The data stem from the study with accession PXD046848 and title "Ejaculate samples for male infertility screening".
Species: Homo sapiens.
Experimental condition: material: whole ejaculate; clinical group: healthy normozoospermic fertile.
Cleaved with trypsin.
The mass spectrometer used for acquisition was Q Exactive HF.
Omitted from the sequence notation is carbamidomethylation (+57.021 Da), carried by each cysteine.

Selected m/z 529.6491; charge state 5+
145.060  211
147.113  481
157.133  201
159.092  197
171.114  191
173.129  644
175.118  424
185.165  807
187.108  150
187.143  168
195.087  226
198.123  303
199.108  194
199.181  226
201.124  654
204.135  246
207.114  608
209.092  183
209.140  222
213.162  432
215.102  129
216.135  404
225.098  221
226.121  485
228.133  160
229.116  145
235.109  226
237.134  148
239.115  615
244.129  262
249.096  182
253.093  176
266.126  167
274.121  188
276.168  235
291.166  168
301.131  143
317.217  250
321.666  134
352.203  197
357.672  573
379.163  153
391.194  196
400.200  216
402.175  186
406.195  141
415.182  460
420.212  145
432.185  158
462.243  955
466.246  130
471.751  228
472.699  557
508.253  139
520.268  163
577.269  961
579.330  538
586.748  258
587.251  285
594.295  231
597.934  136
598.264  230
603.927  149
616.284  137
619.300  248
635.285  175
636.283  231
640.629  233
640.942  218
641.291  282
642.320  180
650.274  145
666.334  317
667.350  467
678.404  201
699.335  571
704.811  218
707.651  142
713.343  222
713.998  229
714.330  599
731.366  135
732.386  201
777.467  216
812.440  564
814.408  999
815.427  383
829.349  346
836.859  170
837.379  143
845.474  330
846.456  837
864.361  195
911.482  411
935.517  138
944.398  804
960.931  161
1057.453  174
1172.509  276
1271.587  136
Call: SKGSFSIQHTYHVDIN[Deamidated]DHDWTR
How sure: 99%
Molecular formula: C116H166N34O38 | Calculated mass: 2643.2102 Da | Precursor error: -0.4 ppm | Share of listed intensity explained: 33% | Backbone bonds with an ion: 15 of 21 | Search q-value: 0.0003 | Protein match: Semenogelin-2 (SEMG2, Q02383) | Organism: Homo sapiens | Precursor neutral mass: 2643.209 Da | Order taken from the database: S1-K2, G3-S6, I7-Q8, T10-Y11
Explained peaks: immonium W (159.092); y1 (175.118); b2-H2O (198.123); b2-NH3 (199.108); b2 (216.135); y2 (276.168); y5²⁺ (357.672); int. GSFS (379.163); int. YHV (400.200); int. HTY (402.175); y6²⁺ (415.182); y3 (462.243); y7²⁺ (472.699); y4 (577.269); y9²⁺ (586.748); y9²⁺ iso1 (587.251); b6 (594.295); y14³⁺ (603.927); y10²⁺ (636.283); y11²⁺ (704.811); y5 (714.330); y6 (829.349); y13²⁺ (836.859); y7 (944.398); y15-NH3²⁺ (960.931); y8 (1057.453); y9 (1172.509); y10 (1271.587)